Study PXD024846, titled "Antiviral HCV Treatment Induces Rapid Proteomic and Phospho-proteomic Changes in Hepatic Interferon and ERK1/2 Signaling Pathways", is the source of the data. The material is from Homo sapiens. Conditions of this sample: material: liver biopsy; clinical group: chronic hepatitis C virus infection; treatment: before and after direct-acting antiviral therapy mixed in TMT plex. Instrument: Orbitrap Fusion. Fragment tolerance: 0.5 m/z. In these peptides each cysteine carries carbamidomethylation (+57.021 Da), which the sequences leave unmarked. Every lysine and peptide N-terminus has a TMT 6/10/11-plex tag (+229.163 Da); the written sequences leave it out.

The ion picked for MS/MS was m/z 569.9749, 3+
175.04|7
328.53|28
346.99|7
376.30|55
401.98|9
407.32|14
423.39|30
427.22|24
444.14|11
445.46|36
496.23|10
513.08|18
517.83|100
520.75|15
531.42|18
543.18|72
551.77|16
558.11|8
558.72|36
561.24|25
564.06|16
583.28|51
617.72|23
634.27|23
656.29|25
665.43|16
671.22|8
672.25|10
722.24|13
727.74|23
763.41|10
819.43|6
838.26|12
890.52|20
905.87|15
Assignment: DVNIFSFLS(ph)K
Posterior probability: 99%
Chemical formula: C71[13C]8H125N14[15N]2O23P; Calculated mass: 1706.9050 Da; Precursor error: -1.3 ppm; Share of listed intensity explained: 49%; From protein: Potassium channel subfamily K member 5 (KCNK5, O95279); Location: 287-296; Taxon: Homo sapiens; Order taken from the database: D1-N3, I4-F5, S6-F7
Identified fragments:
* 517.83 = b7-18^2
* 543.18 = y2
* 376.30 = y1
* 583.28 = b8^2
* 445.46 = y2-98 or y5^2
* 656.29 = y3
* 890.52 = y5
* 564.06 = prec-18^3
* 444.14 = b2 or b6-18^2
* 558.11 = b3